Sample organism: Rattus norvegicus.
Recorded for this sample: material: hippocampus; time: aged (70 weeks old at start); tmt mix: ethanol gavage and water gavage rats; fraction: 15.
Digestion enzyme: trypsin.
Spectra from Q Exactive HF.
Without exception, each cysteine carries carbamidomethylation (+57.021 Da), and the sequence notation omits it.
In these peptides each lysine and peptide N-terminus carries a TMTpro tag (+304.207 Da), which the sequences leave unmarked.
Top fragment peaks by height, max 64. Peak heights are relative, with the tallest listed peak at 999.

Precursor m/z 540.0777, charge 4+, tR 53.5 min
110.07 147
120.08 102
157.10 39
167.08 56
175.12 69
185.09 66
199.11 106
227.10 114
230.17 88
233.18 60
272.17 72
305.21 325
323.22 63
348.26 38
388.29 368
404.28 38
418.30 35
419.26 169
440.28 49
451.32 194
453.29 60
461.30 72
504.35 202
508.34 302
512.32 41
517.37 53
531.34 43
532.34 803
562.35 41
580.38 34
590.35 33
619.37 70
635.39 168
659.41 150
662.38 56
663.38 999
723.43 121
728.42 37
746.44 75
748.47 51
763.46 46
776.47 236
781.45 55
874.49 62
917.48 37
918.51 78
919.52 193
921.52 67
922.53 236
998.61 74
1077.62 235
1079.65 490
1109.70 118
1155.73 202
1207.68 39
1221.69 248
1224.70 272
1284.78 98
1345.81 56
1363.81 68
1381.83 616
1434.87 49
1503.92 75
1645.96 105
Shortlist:
#1 GGIMLPEKSQGK [99%]
Monoisotopic mass: 2156.2809 Da
Intensity explained: 54%
From protein: 10 kDa heat shock protein, mitochondrial (Hspe1, P26772)
Taxon: Rattus norvegicus
Precursor neutral mass: 2156.282 Da
Stretches of unproven order: G1-G2, S9-Q10
Fragment assignments: b4 (663.38), b3 (532.34), y7 (1381.83), intact tag (305.21), y2 (508.34), b5 (776.47), a3 (504.35), y5 (1155.73), y1 (451.32), b2 (419.26), PEK internal (659.41), y4 (723.43), PE internal (227.10), PE-28 internal (199.11), y6 (1284.78), PEKS internal (746.44), y3-17 (619.37), y7-18 (1363.81), PEKSQ internal (874.49), a5 (748.47), b8 (1434.87), EK internal (562.35)